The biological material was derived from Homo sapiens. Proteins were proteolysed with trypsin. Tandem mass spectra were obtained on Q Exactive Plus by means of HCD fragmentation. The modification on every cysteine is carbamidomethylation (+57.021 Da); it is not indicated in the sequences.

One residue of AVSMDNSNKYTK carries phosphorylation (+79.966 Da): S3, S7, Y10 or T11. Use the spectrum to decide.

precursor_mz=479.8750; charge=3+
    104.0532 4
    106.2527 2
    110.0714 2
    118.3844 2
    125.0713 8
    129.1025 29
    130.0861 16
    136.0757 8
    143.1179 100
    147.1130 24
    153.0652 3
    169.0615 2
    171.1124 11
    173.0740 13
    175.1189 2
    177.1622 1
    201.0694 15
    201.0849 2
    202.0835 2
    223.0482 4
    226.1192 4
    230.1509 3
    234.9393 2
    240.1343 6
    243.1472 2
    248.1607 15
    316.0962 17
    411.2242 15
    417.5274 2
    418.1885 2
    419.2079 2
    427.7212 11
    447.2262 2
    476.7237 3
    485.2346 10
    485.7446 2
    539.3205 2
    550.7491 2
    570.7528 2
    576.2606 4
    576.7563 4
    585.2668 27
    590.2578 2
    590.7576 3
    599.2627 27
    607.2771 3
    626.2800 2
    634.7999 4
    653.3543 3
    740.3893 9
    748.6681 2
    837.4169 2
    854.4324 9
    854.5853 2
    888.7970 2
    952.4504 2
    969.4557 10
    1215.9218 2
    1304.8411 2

y_7++ at 427.7212, y_8++ at 485.2346 and y_8+ at 969.4557 will fit S3 but will not fit S7. The modification must be on S3, not on Y10, to fit y_3+ at 411.2242, y_7++ at 427.7212 and y_8++ at 485.2346. For y_2+ at 248.1607, y_3+ at 411.2242 and y_7++ at 427.7212, S3 gives a match and placement on T11 gives none. The residue carrying it is S3: AVS(ph)MDNSNKYTK.

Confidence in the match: 99%
Marked peaks: 143.12 [a_2+]; 129.10 [y_1-H2O+]; 585.27 [y_10-H3PO4++]; 147.11 [y_1+]; 130.09 [y_1-NH3+]; 411.22 [y_3+]; 248.16 [y_2+]; 171.11 [b_2+]; 427.72 [y_7++]; 485.23 [y_8++]; 969.46 [y_8+]; 854.43 [y_7+]; 740.39 [y_6+]; 136.08 [imm Y]; 240.13 [b_3-H3PO4+]; 104.05 [imm M]; 634.80 [y_11-H3PO4++]; 653.35 [y_5+]; 230.15 [y_2-H2O+]; 476.72 [y_8-NH3++]; 952.45 [y_8-NH3+]; 837.42 [y_7-NH3+]; 539.32 [y_4+]; 419.21 [y_7-NH3++]; 202.08 [int. NS]; 550.75 [y_9++]